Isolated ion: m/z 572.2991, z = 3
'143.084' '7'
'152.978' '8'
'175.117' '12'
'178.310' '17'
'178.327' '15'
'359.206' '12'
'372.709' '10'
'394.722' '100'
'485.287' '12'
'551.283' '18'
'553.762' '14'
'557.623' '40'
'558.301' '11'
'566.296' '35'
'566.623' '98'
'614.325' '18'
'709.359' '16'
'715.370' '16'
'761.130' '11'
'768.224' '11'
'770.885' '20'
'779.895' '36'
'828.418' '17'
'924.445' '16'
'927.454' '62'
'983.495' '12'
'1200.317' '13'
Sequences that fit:
1. RSLQETPDTTRAPSR (prob. 0.99)
Mods: none | Error: -0.2 ppm | Bonds covered: 7 of 14 | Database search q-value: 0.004 | Order taken from the database: S2-Q4, P7-D8, T9-A12, P13-S14
Peak identities: y1 at 175.117; y3 at 359.206; y7++ at 394.722; y10++ at 551.283; y14++ at 779.895; b4 at 485.287; b5 at 614.325; b6 at 715.370; b8 at 927.454; b14++ at 770.885; y9-NH3 at 983.495; precursor-H2O+++ at 566.296; precursor-NH3+++ at 566.623

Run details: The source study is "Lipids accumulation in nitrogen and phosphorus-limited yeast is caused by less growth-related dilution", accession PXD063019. The study's record names Yarrowia lipolytica and Rhodotorula toruloides. Recorded for this sample: strain: IFO0880; material: cells; method: label-free data-dependent acquisition, Orbitrap Fusion Lumos. The sample was digested using trypsin. MS2 fragmentation method: HCD.